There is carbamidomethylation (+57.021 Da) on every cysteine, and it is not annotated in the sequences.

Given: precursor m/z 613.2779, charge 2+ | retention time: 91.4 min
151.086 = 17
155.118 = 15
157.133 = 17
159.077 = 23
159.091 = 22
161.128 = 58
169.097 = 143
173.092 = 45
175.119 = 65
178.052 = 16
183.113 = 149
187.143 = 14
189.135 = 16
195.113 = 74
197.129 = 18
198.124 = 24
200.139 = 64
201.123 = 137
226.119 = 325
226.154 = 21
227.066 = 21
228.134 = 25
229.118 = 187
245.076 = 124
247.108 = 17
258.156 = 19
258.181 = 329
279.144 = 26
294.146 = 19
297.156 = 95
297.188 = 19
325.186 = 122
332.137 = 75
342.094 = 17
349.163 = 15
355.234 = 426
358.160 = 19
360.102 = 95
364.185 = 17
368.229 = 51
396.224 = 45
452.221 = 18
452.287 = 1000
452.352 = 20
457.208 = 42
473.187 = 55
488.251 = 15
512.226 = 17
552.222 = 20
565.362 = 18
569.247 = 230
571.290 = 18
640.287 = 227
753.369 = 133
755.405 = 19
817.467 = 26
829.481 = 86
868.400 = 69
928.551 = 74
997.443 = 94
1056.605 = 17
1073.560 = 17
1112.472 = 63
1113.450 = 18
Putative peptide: LDEDLAGYCR[Methyl]
Match probability: 90%
Theoretical neutral mass: 1224.5445 Da
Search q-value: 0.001
From protein: 2',3'-cyclic-nucleotide 3'-phosphodiesterase (Cnp, P16330)
Taxon: Mus musculus
Precursor neutral mass: 1224.541 Da
Residues whose order the peaks leave open: none
Annotation: 189.135 -> y1, 349.163 -> y2, 512.226 -> y3, 569.247 -> y4, 640.287 -> y5, 753.369 -> y6, 868.400 -> y7, 997.443 -> y8, 1112.472 -> y9, 229.118 -> b2, 358.160 -> b3, 473.187 -> b4, 332.137 -> y2-NH3, 552.222 -> y4-NH3, 201.123 -> a2, 342.094 -> internal-DED-H2O, 360.102 -> internal-DED

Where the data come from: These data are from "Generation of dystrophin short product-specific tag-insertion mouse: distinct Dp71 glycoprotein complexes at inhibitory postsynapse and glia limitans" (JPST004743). The analysed material came from Mus musculus. The study built a mouse with a hemagglutinin (HA) tag inserted specifically into the short dystrophin product Dp71, to follow native Dp71 expression in the brain. Anti-HA pull-downs were used to find Dp71 binding partners in synaptic and glial complexes. The one run deposited comes from the tag-insertion (transgenic) mouse. The protein sample was treated with trypsin for digestion. For these measurements the instrument was Q Exactive and fragmentation was done by HCD.